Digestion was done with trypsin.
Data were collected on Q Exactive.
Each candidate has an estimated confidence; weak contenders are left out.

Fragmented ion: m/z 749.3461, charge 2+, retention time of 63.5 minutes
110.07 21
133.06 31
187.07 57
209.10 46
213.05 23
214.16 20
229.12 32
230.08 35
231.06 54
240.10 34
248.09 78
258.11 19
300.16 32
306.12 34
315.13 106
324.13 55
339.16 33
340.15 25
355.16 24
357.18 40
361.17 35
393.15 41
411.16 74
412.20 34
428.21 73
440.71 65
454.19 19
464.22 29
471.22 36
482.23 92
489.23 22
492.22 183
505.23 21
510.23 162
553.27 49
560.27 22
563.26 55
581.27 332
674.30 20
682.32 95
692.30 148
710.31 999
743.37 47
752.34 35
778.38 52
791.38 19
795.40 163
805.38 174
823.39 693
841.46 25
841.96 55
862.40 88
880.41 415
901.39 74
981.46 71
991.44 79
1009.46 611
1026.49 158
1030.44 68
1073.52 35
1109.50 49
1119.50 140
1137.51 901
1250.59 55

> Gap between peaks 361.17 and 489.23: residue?
Gap: 128.06 | Match: glutamine (Q) | Residue mass: 128.06

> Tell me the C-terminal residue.
Asparagine, written N.

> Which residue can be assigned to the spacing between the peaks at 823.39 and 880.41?
The residue matching the gap of 57.02 is glycine (G), residue mass 57.02.

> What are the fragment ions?
133.06: y1 +N | 248.09: y2 +D | 361.17: y3 +I | 489.23: y4 +Q | 209.10: b2 +HA | 324.13: b3 +D | 411.16: b4 +S | 510.23: b5 +V | 581.27: b6 +A | 710.31: b7 +E | 823.39: b8 +L | 412.20: b8++ | 880.41: b9 +G | 440.71: b9++ | 1009.46: b10 +E | 505.23: b10++ | 1137.51: b11 +Q | 1250.59: b12 +I | 230.08: y2-H2O | 231.06: y2-NH3 | 471.22: y4-H2O | 306.12: b3-H2O | 393.15: b4-H2O | 492.22: b5-H2O | 563.26: b6-H2O | 692.30: b7-H2O | 805.38: b8-H2O | 862.40: b9-H2O | 991.44: b10-H2O | 1119.50: b11-H2O | 482.23: a5 | 553.27: a6 | 682.32: a7 | 795.40: a8 | 187.07: internal AD | 229.12: internal ID | 240.10: internal EQ-H2O | 258.11: internal EQ | 300.16: internal VAE | 315.13: internal GEQ | 357.18: internal QID | 428.21: internal LGEQ | 110.07: immonium H

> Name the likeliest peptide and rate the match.
HADSVAELGEQIDN
Probability: 0.99

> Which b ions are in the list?
b2, b3, b4, b5, b6, b7, b8, b9, b10, b11 and b12.

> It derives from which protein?
Myosin-2 (Myh2, G3UW82), residues 1203 to 1216 (other genes whose proteins hold it: 5).

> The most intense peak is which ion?
The ion observed at m/z 710.31 is b7. It represents the first 7 residues (HADSVAE), charge 1+.

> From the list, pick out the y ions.
y1, y2, y3 and y4.